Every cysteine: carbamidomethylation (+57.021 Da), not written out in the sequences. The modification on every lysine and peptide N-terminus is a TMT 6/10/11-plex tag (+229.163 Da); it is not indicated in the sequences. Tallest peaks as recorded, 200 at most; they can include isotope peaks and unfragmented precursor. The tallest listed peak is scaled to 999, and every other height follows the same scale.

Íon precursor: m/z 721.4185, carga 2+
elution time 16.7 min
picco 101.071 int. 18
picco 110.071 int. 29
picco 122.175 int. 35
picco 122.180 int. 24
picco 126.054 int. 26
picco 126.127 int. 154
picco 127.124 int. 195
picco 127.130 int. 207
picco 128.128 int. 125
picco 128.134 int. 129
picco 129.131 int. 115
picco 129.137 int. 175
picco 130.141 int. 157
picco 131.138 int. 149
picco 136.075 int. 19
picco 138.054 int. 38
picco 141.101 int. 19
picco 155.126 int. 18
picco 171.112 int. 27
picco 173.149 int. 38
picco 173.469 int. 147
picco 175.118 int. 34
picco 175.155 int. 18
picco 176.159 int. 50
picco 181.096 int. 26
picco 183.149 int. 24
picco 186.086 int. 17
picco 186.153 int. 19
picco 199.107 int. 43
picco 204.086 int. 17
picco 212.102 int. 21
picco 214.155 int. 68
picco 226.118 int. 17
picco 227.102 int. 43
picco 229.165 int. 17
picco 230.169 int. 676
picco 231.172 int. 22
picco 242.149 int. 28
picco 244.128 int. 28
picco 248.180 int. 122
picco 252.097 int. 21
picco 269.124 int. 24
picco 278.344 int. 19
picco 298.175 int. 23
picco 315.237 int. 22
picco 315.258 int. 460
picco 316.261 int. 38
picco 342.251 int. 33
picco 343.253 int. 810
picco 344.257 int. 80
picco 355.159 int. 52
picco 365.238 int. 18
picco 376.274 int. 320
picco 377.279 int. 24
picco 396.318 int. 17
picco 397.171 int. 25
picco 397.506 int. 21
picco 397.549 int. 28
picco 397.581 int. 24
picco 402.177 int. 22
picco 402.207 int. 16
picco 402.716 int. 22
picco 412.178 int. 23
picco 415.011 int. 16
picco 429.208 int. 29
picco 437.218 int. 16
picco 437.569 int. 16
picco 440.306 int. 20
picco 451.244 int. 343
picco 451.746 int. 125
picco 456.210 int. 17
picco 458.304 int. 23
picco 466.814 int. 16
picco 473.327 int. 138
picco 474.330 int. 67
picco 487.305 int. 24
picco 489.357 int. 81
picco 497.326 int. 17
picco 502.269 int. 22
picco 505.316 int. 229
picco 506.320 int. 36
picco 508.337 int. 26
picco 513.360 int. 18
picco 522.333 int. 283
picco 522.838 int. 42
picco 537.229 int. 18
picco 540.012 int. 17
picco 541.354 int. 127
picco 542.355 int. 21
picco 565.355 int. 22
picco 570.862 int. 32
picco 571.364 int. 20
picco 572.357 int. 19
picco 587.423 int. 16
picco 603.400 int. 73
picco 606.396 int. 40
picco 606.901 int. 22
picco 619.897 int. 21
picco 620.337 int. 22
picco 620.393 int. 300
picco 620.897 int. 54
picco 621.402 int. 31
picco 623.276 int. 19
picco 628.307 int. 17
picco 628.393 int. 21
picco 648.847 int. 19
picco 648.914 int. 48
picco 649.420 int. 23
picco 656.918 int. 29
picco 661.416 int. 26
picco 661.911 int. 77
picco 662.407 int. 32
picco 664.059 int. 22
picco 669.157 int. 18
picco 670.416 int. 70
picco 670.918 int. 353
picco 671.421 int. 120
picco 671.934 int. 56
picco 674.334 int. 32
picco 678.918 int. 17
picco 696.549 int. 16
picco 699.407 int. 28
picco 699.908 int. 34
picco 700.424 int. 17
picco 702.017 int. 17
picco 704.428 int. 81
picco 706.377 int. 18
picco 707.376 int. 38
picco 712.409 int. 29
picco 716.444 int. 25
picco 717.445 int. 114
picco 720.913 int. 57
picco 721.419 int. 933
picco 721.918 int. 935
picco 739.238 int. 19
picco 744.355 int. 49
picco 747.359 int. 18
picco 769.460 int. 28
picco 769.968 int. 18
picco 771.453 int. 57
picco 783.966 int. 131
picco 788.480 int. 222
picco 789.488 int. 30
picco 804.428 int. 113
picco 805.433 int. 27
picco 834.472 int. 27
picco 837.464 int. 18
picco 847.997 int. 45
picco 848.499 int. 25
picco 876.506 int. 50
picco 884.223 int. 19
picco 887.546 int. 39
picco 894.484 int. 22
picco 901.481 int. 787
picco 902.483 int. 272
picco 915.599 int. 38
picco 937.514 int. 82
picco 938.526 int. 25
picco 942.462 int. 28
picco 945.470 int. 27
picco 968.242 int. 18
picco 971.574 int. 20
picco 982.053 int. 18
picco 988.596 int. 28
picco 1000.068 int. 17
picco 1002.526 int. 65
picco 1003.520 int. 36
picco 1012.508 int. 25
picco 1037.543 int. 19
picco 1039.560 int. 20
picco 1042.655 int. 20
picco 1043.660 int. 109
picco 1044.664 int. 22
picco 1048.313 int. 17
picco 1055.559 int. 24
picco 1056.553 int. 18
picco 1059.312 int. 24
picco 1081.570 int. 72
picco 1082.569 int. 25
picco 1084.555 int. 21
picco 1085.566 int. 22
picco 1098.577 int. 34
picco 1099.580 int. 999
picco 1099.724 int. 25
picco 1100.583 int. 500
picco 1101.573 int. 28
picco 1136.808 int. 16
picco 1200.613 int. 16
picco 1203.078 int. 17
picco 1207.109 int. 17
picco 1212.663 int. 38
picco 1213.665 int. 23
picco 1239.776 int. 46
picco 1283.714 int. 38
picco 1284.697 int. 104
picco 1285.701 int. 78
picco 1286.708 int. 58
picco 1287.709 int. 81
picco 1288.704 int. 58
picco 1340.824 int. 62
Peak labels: y1 +K 376.274 | y2 +E 505.316 | y3 +D 620.337 | y4 +S 707.376 | y5 +P 804.428 | y5++ 402.716 | y6 +P 901.481 | y6++ 451.244 | y7 +T 1002.526 | y8 +P 1099.580 | b1 +I 343.253 | b2 +P 440.306 | b3 +T 541.354 | b7 937.514 | y2-H2O 487.305 | y8-H2O 1081.570 | b4-H2O 620.393 | b5-H2O 717.445 | a1 315.258 | a3 513.360 | precursor-H2O++ 712.409 | precursor++ 721.419 | int(PT-CO) 171.112 | int(PT-H2O) 181.096 | int(PT) 199.107 | int(PPSD) 397.171 | cleaved tag 230.169 | reporter ion 126.127 | reporter ion 127.124 | reporter ion 127.130 | reporter ion 128.128 | reporter ion 128.134 | reporter ion 129.131 | reporter ion 129.137 | reporter ion 130.141 | reporter ion 131.138 | cleaved tag isotope 231.172 | a1 isotope 316.261 | b1 isotope 344.257 | y1 isotope 377.279 | y6++ isotope 451.746 | y2 isotope 506.320 | b3 isotope 542.355 | b4-H2O isotope 621.402 | precursor++ isotope 721.918 | y5 isotope 805.433 | y6 isotope 902.483 | b7 isotope 938.526 | y7 isotope 1003.520 | y8-H2O isotope 1082.569 | y8 isotope 1100.583
Hits:
1. IPTPPSDEK: 0.99
PTMs: only the fixed ones
Molecular formula: C59[13C]8H110N12[15N]2O20
Theoretical neutral mass: 1440.8230 Da
Intensity explained: 64%
Bonds covered: 8 of 8
From protein: EDC4-like protein pdc1 beta-propeller domain-containing protein (CTHT_0007720, G0RYS4)
Position in protein: 1041-1049
Protein's organism: Chaetomium thermophilum
Neutral mass: 1440.822 Da

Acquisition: The sample analysed here came from Thermochaetoides thermophila. Sample conditions: strain: CGMCC 3.17990; material: mycelium; medium: CCM medium; time: 3 days growth; temperature: 30, 50 and 55 °C mixed in one TMT set; fraction: 14. The proteins were cleaved with trypsin. Instrument: Q Exactive Plus (fragmentation by HCD).